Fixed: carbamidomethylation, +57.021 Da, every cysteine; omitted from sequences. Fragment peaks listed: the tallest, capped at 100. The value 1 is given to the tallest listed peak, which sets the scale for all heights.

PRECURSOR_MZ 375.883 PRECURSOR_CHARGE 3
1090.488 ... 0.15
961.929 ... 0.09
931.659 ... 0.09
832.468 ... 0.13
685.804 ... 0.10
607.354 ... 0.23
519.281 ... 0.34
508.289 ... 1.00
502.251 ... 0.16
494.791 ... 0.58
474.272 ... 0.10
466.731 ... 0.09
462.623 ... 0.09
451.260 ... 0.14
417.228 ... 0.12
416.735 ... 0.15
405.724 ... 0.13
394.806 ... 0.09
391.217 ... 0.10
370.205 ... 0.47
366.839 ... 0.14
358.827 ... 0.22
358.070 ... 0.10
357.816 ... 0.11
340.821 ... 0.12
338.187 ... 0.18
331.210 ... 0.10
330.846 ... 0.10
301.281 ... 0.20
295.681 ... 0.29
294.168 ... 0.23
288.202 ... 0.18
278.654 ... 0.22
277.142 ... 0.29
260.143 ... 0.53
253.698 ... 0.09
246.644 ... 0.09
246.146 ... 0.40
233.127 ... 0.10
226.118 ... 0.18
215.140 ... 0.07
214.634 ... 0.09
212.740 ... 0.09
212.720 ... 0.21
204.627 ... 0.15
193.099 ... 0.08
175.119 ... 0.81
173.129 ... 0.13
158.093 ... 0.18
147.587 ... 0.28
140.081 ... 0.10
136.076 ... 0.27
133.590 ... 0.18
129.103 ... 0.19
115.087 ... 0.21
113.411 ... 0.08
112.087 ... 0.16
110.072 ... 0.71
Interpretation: HRPQVGYIR
How sure: secure, 99%
PTMs: none; Explained intensity: 60%; Bonds covered: 8 of 8; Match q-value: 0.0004; Termini: one end was not made by the enzyme
Explained peaks:
y1: 175.12
y2: 288.20
y3: 451.26
y4: 508.29
y5: 607.35
y7: 832.47
y7++: 416.74
y8++: 494.79
b2: 294.17
b2++: 147.59
b3: 391.22
b4: 519.28
b4++: 260.14
b6++: 338.19
y1-NH3: 158.09
b2-NH3: 277.14
b4-NH3: 502.25
prec-NH3+++: 370.21
internal PQ: 226.12
imm. H: 110.07
imm. R-NH3: 112.09
imm. Y: 136.08

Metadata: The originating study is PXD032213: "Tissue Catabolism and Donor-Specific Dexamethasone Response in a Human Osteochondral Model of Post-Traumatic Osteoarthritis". Sample origin: Homo sapiens. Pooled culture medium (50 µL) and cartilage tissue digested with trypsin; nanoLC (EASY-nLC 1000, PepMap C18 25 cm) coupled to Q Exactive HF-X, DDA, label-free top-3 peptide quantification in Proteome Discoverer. Sample details: material: articular cartilage; clinical group: normal (Collins grade 0-1); treatment: no treatment; time: 21 days culture; medium: low-glucose phenol red-free DMEM. The enzyme used for digestion was trypsin. Instrument used: Q Exactive HF-X. Fragmentation used: HCD.